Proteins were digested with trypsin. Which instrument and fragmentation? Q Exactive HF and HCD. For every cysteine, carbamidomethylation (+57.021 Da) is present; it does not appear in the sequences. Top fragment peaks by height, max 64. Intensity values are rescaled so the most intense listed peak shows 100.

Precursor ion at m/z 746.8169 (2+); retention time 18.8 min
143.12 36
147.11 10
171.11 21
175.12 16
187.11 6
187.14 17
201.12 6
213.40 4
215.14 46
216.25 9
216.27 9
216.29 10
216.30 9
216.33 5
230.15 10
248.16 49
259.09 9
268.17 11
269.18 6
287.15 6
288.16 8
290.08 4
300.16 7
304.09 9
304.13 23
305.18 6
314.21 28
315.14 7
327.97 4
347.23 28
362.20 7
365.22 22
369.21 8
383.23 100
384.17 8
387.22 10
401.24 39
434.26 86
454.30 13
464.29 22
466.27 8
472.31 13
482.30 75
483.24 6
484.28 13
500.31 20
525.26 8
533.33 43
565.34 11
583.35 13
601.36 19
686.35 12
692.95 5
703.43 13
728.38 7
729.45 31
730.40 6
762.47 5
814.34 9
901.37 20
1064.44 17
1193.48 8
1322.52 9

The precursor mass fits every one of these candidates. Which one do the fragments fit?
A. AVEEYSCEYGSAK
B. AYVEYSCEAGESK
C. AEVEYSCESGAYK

Option A, AVEEYSCEYGSAK. Ion matches (b and y): 11 for A, 1 for B and 7 for C.

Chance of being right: 99%
Fragment matches:
143.12 → a2
147.11 → y1
171.11 → b2
201.12 → y2-NH3
288.16 → y3-NH3
300.16 → b3
305.18 → y3
362.20 → y4
525.26 → y5
814.34 → y7
901.37 → y8
1064.44 → y9
1193.48 → y10
1322.52 → y11